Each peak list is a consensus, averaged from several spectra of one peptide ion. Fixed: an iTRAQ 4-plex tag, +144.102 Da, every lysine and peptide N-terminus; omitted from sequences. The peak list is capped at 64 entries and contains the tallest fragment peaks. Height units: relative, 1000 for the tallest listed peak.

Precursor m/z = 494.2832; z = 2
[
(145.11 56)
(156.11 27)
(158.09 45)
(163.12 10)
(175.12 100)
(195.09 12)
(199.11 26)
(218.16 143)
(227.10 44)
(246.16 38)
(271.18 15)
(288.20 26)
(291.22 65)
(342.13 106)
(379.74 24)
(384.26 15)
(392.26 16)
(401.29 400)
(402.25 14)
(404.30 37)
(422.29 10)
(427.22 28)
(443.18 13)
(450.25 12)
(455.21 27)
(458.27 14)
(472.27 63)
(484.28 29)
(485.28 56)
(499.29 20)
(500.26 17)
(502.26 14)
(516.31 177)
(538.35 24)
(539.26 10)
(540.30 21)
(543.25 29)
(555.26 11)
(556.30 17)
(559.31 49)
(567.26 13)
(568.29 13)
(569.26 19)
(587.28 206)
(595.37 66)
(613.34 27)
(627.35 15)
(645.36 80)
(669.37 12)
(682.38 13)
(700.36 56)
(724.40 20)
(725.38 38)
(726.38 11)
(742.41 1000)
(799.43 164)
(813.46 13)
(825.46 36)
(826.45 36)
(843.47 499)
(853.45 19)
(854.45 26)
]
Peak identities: {"175.12": "y1", "288.20": "y2", "401.29": "y3", "516.31": "y4", "645.36": "y5", "742.41": "y6", "246.16": "b1", "587.28": "b4", "700.36": "b5", "158.09": "y1-NH3", "271.18": "y2-NH3", "384.26": "y3-NH3", "499.29": "y4-NH3", "627.35": "y5-H2O", "724.40": "y6-H2O", "725.38": "y6-NH3", "569.26": "b4-H2O", "218.16": "a1", "485.28": "parent-H2O²⁺", "199.11": "int PE-CO", "227.10": "int PE", "342.13": "int PED", "455.21": "int PEDI", "568.29": "int PEDIL", "145.11": "whole tag", "726.38": "y6-NH3+i"}
Proposed peptide: TPEDILR
Estimated confidence: very high, 99%
Mods: only the fixed ones
Elemental formula: C40[13C]3H74N11[15N]O14
Residues whose order the peaks leave open: none

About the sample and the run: The analysed material came from Plasmodium falciparum. Peptides were fragmented with HCD.